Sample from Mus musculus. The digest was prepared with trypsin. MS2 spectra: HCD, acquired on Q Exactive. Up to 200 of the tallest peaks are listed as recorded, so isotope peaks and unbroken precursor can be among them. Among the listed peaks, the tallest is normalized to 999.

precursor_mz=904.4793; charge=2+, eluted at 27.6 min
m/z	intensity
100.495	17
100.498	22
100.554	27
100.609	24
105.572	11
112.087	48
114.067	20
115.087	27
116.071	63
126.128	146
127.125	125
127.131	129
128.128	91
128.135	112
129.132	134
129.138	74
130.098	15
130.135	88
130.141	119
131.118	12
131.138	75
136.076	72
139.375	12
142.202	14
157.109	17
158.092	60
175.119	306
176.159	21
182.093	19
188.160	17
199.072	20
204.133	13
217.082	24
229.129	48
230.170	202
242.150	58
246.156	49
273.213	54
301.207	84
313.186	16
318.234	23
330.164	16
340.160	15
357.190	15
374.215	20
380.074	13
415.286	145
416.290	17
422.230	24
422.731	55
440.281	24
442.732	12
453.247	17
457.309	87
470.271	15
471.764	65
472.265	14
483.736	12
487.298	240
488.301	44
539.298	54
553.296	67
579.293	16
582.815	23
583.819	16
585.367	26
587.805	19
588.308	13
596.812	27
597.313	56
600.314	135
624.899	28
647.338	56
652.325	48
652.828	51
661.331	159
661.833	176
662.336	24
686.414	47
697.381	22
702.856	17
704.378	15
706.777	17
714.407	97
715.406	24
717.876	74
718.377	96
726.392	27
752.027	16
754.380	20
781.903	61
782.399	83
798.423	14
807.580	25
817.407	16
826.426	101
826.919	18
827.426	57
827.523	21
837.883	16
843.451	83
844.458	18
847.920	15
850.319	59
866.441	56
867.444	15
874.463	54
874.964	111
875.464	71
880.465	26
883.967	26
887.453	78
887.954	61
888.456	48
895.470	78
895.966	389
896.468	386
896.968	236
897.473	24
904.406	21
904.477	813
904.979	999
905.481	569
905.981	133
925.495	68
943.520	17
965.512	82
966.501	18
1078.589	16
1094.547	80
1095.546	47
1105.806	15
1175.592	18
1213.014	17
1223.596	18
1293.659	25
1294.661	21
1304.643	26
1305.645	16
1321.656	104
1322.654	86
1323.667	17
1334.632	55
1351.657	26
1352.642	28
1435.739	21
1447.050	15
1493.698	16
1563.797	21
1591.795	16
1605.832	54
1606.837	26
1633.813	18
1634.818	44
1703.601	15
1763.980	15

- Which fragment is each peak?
  imm(R-NH3)	112.087
reporter ion	126.128
reporter ion	127.125
reporter ion	127.131
reporter ion	128.128
reporter ion	128.135
reporter ion	129.132
reporter ion	129.138
reporter ion	130.135
reporter ion	130.141
reporter ion	131.138
imm(Y)	136.076
y1-H2O	157.109
y1-NH3	158.092
y1	175.119
int. SE-H2O	199.072
int. SE	217.082
y2-NH3	229.129
intact tag	230.170
int. LQ	242.150
y2	246.156
a1	273.213
b1	301.207
int. LQA	313.186
int. SEL	330.164
y3-NH3	357.190
y3	374.215
b2-NH3	440.281
b2	457.309
y4-NH3	470.271
b6++	471.764
b6++ isotope	472.265
y4	487.298
y4 isotope	488.301
b7++	553.296
b3	585.367
b8-H2O++	587.805
b8-H2O++ isotope	588.308
b8++	596.812
b9-H2O++	652.325
b9-H2O++ isotope	652.828
b9++	661.331
b9++ isotope	661.833
b9++ 2nd isotope	662.336
a4	686.414
b4-NH3	697.381
b4	714.407
b4 isotope	715.406
b10++	717.876
b10++ isotope	718.377
y12++	754.380
b11++	781.903
b11++ isotope	782.399
b5-NH3	826.426
b5-NH3 isotope	827.426
b5	843.451
b5 isotope	844.458
y7	866.441
y7 isotope	867.444
p-H2O++	895.470
p-NH3++	895.966
p-NH3++ isotope	896.468
p-NH3++ 2nd isotope	896.968
p-NH3++ 3rd isotope	897.473
p++	904.477
p++ isotope	904.979
p++ 2nd isotope	905.481
p++ 3rd isotope	905.981
b6-NH3	925.495
y8	965.512
y9	1094.547
y9 isotope	1095.546
b8-NH3	1175.592
y10	1223.596
a9	1293.659
a9 isotope	1294.661
b9-NH3	1304.643
b9-NH3 isotope	1305.645
b9	1321.656
b9 isotope	1322.654
b9 2nd isotope	1323.667
y11-NH3	1334.632
y11	1351.657

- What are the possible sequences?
  (+229.16)-ARQEEVYSELQAR (prob. 0.99)

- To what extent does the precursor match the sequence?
  The calculated m/z equals 904.4786; accordingly, the error equals +0.7 ppm.

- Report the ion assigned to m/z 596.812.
  m/z 596.812 = b8++; the first 8 residues (ARQEEVYS), charge 2+.

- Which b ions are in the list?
  b1, b2, b3, b4, b5, b6, b7, b8, b9, b10 and b11.